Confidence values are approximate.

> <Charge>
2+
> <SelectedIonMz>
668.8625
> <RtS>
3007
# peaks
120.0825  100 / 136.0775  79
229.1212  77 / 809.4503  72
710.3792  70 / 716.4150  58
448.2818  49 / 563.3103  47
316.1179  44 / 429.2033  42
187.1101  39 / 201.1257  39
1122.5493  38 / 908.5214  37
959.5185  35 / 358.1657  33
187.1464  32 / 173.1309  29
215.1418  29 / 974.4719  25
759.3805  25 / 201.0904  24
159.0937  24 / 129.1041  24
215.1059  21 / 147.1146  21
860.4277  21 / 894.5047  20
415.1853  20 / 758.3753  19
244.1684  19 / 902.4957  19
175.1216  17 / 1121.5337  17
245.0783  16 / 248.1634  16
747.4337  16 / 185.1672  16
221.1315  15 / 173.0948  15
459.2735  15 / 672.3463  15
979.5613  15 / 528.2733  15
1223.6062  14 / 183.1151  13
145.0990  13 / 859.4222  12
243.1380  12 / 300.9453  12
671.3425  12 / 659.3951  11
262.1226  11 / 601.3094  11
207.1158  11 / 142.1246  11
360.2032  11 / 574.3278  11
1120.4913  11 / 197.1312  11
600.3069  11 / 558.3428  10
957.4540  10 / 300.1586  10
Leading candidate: LDEAVVFDSLTK
Reliability: firm
Monoisotopic mass: 1335.6922 Da | Mass error: +13.6 ppm | Explained intensity: 44% | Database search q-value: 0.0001 | Protein's organism: Leuconostoc gelidum | Residues the ladder does not order: L1-D2, S9-L10
What each peak is: 120.0825 = Imm-F | 129.1041 = y1-H2O | 147.1146 = y1 | 201.1257 = a2 | 229.1212 = b2 | 248.1634 = y2 | 300.1586 = int(EAV) | 316.1179 = int(DEA) | 358.1657 = b3 | 415.1853 = int(DEAV) | 429.2033 = b4 | 448.2818 = y4 | 528.2733 = b5 | 563.3103 = y5 | 710.3792 = y6 | 809.4503 = y7 | 908.5214 = y8 | 979.5613 = y9
Likely co-fragmented peptide: DVYGWGTVVANR (2+), giving 175.1216 = y1 | 215.1059 = b2 | 360.2032 = y3 | 459.2735 = y4 | 558.3428 = y5 | 659.3951 = y6 | 716.4150 = y7 | 902.4957 = y8 | 959.5185 = y9

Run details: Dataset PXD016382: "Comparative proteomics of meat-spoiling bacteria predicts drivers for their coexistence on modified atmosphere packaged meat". Recorded for this sample: material: bacterial cells; medium: meat simulation medium; time: exponential growth phase. Cleaved with trypsin. Instrument and fragmentation method: Q Exactive HF-X, HCD.